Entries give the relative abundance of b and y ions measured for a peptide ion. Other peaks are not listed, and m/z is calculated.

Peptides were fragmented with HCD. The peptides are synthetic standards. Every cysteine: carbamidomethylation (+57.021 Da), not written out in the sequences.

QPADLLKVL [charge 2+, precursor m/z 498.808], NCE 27
132.1019	931 [y1+]
226.1186	34 [b2+]
231.1703	999 [y2+]
293.2203	51 [y5++]
297.1557	34 [b3+]
359.2653	999 [y3+]
386.2524	119 [y7++]
433.2607	220 [b8++]
434.7787	203 [y8++]
472.3493	847 [y4+]
525.2667	17 [b5+]
585.4334	474 [y5+]
638.3508	152 [b6+]
700.4603	356 [y6+]
766.4457	85 [b7+]
771.4974	491 [y7+]
865.5142	51 [b8+]
868.5502	51 [y8+]

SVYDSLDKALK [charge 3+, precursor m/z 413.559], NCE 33
147.1128	719 [y1+]
187.1077	470 [b2+]
260.1969	310 [y2+]
331.2340	360 [y3+]
344.2236	80 [y6++]
387.7396	320 [y7++]
445.2531	300 [y8++]
459.3289	480 [y4+]
526.7848	280 [y9++]
574.3559	619 [y5+]
687.4399	290 [y6+]
774.4720	999 [y7+]
889.4989	819 [y8+]
1052.5623	20 [y9+]

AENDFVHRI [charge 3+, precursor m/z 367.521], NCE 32
201.0870	130 [b2+]
213.1346	100 [y3++]
262.6688	60 [y4++]
288.2030	280 [y2+]
336.2030	50 [y5++]
393.7165	60 [y6++]
425.2619	999 [y3+]
430.1569	20 [b4+]
450.7379	30 [y7++]
524.3303	669 [y4+]
671.3987	340 [y5+]
786.4257	190 [y6+]
900.4686	30 [y7+]